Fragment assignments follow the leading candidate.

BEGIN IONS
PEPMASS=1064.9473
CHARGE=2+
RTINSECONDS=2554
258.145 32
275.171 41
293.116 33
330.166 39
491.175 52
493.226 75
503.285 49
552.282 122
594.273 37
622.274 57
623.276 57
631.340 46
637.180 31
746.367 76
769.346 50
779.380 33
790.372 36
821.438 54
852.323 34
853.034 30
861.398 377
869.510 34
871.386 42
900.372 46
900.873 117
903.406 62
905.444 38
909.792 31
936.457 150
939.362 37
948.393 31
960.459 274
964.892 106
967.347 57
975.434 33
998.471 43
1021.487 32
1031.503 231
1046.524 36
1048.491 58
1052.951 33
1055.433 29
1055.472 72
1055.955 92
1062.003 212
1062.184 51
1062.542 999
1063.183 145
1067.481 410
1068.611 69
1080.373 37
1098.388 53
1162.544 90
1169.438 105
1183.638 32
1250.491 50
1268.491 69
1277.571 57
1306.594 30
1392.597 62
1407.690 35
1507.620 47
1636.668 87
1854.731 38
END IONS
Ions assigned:
- y2 +QK, 275.171
- y4 +DI, 503.285
- y5 +Q, 631.340
- y6 +D, 746.367
- y7 +D, 861.398
- y8 +V, 960.459
- y9 +A, 1031.503
- y10 +M, 1162.544
- y11 +D, 1277.571
- y12 +D, 1392.597
- y13 +D, 1507.620
- y14 +E, 1636.668
- y15²⁺ +Y, 900.372
- y16²⁺ +E, 964.892
- b3 +SIE, 330.166
- b4 +Y, 493.226
- b5 +E, 622.274
- b7 +DD, 852.323
- b8 +D, 967.347
- b9 +M, 1098.388
- b10 +A, 1169.438
- b11 +V, 1268.491
- b16, 1854.731
- y2-NH3, 258.145
- b9-H2O, 1080.373
- b11-H2O, 1250.491
- a8, 939.362
- prec-H2O²⁺, 1055.955
- int EY, 293.116
Best candidate: SIEYEDDDMAVDDQDIQK
Certainty: 99%
Modified residues: none; Elemental formula: C87H133N21O39S; Precursor mass error: +0.5 ppm; Share of listed intensity explained: 42%; Bonds covered: 14 of 17; Observed mass: 2127.880 Da; Residues whose order the peaks leave open: S1-I2, D15-I16, Q17-K18

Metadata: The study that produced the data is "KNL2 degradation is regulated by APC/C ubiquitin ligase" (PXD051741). Organism(s): Arabidopsis thaliana. The study asks how the kinetochore protein KNL2 is degraded in Arabidopsis and tests the role of the APC/C ubiquitin ligase. Tagged KNL2 was affinity-purified from Arabidopsis suspension cells, and the co-purified proteins were identified by gel-based LC-MS/MS to find interaction partners, including ubiquitin-pathway proteins. Recorded for this sample: extract: IgG bead affinity purification, in-gel tryptic digest. The digesting enzyme was trypsin. The instrument in this experiment was maXis.